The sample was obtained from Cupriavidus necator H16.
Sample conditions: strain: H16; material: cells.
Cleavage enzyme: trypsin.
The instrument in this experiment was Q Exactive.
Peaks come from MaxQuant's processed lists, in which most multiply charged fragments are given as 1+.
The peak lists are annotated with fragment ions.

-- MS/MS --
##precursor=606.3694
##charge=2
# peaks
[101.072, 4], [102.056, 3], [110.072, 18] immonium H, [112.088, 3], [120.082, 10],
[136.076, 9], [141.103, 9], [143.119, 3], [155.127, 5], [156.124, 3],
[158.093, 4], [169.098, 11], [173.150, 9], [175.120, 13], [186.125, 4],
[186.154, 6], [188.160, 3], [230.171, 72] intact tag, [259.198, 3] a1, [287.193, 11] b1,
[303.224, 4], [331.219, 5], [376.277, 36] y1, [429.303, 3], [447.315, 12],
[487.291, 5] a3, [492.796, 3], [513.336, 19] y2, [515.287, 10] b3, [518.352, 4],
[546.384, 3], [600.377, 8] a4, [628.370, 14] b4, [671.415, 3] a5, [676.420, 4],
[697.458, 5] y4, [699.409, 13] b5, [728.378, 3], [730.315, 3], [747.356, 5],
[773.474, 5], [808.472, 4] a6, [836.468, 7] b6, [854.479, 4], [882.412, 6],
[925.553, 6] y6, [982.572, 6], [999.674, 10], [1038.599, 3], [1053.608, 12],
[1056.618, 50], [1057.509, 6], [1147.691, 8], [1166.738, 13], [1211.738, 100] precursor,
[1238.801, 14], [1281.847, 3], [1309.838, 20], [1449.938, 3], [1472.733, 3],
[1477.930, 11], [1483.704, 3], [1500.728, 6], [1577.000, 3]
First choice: (tmt)-GPMLAHK(tmt)
Match confidence: 95%
Modifications: a TMT 6/10/11-plex tag on the N-terminus and a TMT 6/10/11-plex tag on K7; Elemental formula: C49[13C]8H96N12[15N]2O12S; Share of listed intensity explained: 50%; Bonds covered: 5 of 6; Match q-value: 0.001; Protein: Dihydrolipoyl dehydrogenase (odhL, P52992); Residues: 325-331; Species: Cupriavidus necator; Precursor neutral mass: 1210.724 Da